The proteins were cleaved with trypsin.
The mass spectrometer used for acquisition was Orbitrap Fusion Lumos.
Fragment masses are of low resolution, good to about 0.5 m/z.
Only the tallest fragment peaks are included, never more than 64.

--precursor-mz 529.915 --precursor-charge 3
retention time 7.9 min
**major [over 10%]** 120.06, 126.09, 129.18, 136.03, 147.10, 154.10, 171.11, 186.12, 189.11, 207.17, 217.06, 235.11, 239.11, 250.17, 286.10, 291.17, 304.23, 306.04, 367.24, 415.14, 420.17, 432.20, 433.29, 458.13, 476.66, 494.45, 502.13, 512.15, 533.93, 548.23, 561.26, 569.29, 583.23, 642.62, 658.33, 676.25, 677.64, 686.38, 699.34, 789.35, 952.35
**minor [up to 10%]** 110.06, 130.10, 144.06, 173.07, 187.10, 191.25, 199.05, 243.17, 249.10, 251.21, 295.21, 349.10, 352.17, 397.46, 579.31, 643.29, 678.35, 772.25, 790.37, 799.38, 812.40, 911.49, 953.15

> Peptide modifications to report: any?
The answer is no.

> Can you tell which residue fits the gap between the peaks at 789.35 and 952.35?
A difference of 163.00 is observed; it matches tyrosine (Y), residue mass 163.06.

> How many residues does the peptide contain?
Peptide length = 13 residues.

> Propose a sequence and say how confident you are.
SESFANYIDEREK
Estimated probability: 0.99
Other contenders: none found

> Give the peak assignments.
y1 at 147.10, y3 at 432.20, y4 at 561.26, y5 at 676.25, y6 at 789.35, y7 at 952.35, y7++ at 476.66, y8++ at 533.93, y9++ at 569.29, y10++ at 643.29, y11++ at 686.38, y11+++ at 458.13, b2 at 217.06, b7 at 799.38, y3-NH3 at 415.14, y6-NH3 at 772.25, b2-H2O at 199.05, b3-H2O at 286.10, a2 at 189.11, immonium F at 120.06, immonium Y at 136.03, y6 isotope at 790.37

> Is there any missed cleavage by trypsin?
Missed cleavages: 1; C-terminal to R11.